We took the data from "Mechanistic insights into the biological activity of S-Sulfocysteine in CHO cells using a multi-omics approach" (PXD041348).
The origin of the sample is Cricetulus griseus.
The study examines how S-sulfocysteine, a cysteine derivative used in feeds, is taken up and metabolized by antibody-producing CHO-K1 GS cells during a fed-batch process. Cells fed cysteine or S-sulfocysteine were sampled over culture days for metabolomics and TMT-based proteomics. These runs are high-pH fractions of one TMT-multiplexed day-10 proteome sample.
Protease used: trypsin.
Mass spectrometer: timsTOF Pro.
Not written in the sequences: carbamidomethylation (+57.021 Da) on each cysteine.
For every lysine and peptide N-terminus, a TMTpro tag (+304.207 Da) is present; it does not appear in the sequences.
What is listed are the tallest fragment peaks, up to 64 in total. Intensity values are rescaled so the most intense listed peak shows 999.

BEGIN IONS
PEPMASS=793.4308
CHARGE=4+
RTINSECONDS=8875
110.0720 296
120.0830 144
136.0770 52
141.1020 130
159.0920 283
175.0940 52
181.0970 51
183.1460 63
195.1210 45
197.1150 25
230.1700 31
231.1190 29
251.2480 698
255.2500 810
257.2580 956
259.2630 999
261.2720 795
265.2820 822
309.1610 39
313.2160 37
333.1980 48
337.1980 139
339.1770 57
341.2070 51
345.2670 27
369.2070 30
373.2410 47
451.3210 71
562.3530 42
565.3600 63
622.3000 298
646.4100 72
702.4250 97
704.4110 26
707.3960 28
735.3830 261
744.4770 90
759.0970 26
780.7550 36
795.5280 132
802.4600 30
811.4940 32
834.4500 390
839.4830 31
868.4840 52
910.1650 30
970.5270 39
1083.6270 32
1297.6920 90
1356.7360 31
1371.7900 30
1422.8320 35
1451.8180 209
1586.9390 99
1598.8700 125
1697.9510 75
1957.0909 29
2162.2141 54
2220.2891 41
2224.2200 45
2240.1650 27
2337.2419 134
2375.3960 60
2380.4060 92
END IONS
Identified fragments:
m/z 451.3210: y1
m/z 565.3600: y2
m/z 702.4250: y3
m/z 839.4830: y4
m/z 970.5270: y5
m/z 1451.8180: y10
m/z 1598.8700: y11
m/z 1697.9510: y12
m/z 2240.1650: y17
m/z 2337.2419: y18
m/z 622.3000: b3
m/z 735.3830: b4
m/z 834.4500: b5
m/z 110.0720: imm H
m/z 120.0830: imm F
m/z 159.0920: imm W
Sequences that fit:
#1 DSDIVPPASTWVFPTLGIMHHNK, almost certain, 99%
Mass error: +1.9 ppm